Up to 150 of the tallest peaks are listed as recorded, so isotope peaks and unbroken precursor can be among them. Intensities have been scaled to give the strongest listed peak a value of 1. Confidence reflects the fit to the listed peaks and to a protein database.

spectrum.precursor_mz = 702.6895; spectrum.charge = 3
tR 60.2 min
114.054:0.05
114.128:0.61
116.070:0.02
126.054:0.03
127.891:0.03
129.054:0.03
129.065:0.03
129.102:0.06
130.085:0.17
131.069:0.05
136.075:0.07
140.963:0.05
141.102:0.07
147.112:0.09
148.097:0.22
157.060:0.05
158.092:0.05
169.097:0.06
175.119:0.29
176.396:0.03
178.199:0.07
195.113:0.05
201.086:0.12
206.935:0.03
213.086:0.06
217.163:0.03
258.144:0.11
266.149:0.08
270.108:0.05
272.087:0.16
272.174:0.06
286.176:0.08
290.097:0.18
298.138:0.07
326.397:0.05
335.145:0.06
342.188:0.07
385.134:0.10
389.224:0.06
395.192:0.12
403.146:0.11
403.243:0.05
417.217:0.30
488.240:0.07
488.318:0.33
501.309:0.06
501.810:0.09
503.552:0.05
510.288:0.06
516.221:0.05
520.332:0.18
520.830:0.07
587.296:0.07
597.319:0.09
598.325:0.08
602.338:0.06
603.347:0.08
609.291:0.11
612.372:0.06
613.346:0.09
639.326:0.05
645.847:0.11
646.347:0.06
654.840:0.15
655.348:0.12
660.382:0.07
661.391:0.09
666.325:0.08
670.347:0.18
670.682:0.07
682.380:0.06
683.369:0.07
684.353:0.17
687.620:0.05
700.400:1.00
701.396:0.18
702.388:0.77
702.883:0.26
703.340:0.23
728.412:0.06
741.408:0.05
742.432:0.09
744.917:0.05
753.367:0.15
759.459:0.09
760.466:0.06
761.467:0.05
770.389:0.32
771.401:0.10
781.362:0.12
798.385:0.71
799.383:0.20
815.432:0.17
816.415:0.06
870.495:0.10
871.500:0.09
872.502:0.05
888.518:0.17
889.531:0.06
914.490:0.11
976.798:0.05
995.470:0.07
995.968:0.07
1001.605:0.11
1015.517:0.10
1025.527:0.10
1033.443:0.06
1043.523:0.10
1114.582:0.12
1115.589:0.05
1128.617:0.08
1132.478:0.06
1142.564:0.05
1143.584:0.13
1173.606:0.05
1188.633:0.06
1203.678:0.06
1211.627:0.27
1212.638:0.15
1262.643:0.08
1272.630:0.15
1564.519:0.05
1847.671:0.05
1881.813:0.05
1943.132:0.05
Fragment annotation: {"700.400": "y6", "798.385": "b8", "488.318": "y4", "770.389": "a8", "175.119": "y1", "1211.627": "y11", "799.383": "b8 M+1", "684.353": "b7", "815.432": "y7", "654.840": "y12++", "1212.638": "y11 M+1", "1114.582": "y10", "781.362": "b8-NH3", "395.192": "int PPAE", "914.490": "y8", "609.291": "int PPAEVD", "645.847": "y12-H2O++", "1043.523": "y9", "1025.527": "y9-H2O", "597.319": "b6", "266.149": "int PPA", "666.325": "b7-H2O", "603.347": "y5", "683.369": "y6-NH3", "298.138": "int PAE", "488.240": "b10-NH3++", "342.188": "b3", "510.288": "b5", "682.380": "y6-H2O", "646.347": "y12-H2O++ M+1", "158.092": "y1-NH3", "1115.589": "y10 M+1"}
Proposed peptide: R[Methyl]GNPASSNPPAEVDPDTVLR (prob. 85%)
Molecular formula: C88H144N28O32
Precursor mass error: -1.6 ppm
Matched intensity: 38%
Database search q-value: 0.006
Source protein: Polymerase delta-interacting protein 3 (Poldip3, Q8BG81)
Species: Mus musculus
Neutral mass: 2105.047 Da
Residues whose order the peaks leave open: R1-N3, P4-A5, T17-L19

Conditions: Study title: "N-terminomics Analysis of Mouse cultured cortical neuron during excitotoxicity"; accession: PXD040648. Biological source: Mus musculus. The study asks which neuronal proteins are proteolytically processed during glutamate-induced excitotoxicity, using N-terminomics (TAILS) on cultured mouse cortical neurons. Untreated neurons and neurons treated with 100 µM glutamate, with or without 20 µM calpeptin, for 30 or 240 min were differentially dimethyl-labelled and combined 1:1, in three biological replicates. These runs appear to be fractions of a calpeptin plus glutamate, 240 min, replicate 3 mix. Sample details: strain: C57BL/6; material: primary cortical neurons (embryonic, 7 days in vitro); medium: neurobasal medium with B27; extract: N-terminal peptide enrichment (TAILS); fraction: fraction 1. Enzymatic digestion was performed using trypsin. The peptide ions were fragmented by HCD; the mass spectrometer was LTQ Orbitrap.